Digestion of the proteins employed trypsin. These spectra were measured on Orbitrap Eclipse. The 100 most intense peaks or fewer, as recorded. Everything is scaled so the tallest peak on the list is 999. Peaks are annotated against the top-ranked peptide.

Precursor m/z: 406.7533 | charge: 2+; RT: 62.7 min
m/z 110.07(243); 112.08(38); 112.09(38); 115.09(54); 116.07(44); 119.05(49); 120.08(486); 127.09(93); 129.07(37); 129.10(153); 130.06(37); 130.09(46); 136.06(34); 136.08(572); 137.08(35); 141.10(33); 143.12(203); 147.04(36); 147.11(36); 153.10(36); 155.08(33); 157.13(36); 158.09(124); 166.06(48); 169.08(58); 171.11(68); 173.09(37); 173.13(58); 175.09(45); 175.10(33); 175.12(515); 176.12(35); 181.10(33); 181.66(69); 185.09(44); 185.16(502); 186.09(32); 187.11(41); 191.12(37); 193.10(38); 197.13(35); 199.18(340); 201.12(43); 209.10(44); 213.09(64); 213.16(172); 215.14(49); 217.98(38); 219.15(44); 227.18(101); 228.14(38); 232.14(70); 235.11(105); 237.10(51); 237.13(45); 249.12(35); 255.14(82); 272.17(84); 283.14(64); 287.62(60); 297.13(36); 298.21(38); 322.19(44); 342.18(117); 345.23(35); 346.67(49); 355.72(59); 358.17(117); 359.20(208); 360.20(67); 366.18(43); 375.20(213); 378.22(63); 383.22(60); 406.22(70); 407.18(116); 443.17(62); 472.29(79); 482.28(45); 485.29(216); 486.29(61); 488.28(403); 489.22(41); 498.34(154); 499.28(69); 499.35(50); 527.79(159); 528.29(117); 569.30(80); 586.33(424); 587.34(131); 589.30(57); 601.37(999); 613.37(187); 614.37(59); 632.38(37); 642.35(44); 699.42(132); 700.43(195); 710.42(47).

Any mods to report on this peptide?
No.

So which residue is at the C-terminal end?
R, arginine.

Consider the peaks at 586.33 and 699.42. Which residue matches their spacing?
The peaks are 113.09 apart, matching leucine or isoleucine (L/I) with residue mass 113.08.

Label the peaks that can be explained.
y1 at 175.12 | y3 at 359.20 | y4 at 472.29 | y5 at 586.33 | y6 at 699.42 | b2 at 227.18 | y1-NH3 at 158.09 | y3-NH3 at 342.18 | y4-NH3²⁺ at 228.14 | y5-NH3 at 569.30 | a2 at 199.18 | R-NH3 immonium at 112.09 | y1+i at 176.12 | y5+i at 587.34

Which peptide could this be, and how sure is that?
LLNLPSR (confidence 0.95)
Another precursor seems to contribute: LVIIAER (2+, m/z 407.26): b2 at 213.16 | y3 at 375.20 | y4 at 488.28 | y5 at 601.37 | y6 at 700.43